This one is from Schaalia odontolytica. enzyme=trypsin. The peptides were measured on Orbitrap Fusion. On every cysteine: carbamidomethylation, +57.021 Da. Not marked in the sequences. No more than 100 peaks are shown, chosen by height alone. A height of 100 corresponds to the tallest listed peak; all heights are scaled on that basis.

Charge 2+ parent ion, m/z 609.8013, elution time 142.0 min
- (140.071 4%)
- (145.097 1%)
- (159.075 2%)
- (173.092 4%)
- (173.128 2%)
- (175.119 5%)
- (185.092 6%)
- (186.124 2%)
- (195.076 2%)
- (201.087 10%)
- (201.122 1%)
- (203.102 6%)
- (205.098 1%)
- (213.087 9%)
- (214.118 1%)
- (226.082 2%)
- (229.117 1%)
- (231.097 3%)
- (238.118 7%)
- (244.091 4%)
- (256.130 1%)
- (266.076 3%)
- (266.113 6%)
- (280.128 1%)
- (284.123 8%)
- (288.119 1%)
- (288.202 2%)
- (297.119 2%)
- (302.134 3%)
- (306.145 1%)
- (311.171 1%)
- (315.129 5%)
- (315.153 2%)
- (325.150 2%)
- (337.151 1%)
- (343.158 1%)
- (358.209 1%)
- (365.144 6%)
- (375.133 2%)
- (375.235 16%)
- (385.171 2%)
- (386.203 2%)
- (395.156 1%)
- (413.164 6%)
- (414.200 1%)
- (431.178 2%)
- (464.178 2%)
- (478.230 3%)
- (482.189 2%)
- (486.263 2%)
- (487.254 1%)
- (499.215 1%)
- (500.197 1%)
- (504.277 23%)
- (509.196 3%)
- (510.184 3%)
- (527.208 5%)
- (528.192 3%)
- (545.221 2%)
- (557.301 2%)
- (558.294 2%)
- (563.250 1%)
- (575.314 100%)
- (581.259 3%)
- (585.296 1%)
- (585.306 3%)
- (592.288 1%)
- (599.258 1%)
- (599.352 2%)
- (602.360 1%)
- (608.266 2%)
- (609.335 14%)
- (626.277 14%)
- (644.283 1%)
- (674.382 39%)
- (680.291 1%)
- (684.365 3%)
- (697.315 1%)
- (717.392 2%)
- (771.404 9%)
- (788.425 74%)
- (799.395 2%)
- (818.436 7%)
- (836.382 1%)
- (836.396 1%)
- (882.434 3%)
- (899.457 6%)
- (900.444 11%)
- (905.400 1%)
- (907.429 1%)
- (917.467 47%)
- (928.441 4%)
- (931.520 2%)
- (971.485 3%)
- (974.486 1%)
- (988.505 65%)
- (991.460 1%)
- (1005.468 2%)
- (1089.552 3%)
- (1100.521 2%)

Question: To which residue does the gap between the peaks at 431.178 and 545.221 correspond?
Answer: Spacing 114.043 -> asparagine (N), residue mass 114.043.

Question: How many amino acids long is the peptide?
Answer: It has 11 residues.

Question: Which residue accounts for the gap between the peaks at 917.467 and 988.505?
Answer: A residue mass of 71.037, that of alanine (A), matches the observed gap of 71.038.

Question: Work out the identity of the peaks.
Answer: y_1 at 175.119, y_2 at 288.202, y_3 at 375.235, y_4 at 504.277, y_5 at 575.314, y_6 at 674.382, y_7 at 788.425, y_8 at 917.467, y_9 at 988.505, y_10 at 1089.552, b_2 at 231.097, b_3 at 302.134, b_4 at 431.178, b_5 at 545.221, b_6 at 644.283, y_3-NH3 at 358.209, y_4-H2O at 486.263, y_4-NH3 at 487.254, y_5-H2O at 557.301, y_7-NH3 at 771.404, y_7-NH3^2+ at 386.203, y_8-H2O at 899.457, y_8-NH3 at 900.444, y_9-NH3 at 971.485, b_2-H2O at 213.087, b_3-H2O at 284.123, b_4-H2O at 413.164, b_5-H2O at 527.208, b_5-NH3 at 528.192, b_6-H2O at 626.277, b_7-H2O at 697.315, a_2 at 203.102, internal-TA-CO at 145.097, internal-TA at 173.092, internal-SL-CO at 173.128, internal-NV-CO at 186.124, internal-AE at 201.087, internal-SL at 201.122, internal-NV at 214.118, internal-EN-H2O at 226.082, internal-EN at 244.091, internal-AES at 288.119, internal-AEN-H2O at 297.119, internal-AEN at 315.129, internal-ENV-H2O at 325.150, internal-ENV at 343.158, internal-AENV at 414.200

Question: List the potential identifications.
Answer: ETAENVAESLR (confidence 99%)

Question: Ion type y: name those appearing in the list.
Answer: y1, y2, y3, y4, y5, y6, y7, y8, y9 and y10.

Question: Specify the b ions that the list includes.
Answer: b2, b3, b4, b5 and b6.

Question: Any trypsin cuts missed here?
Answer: None present.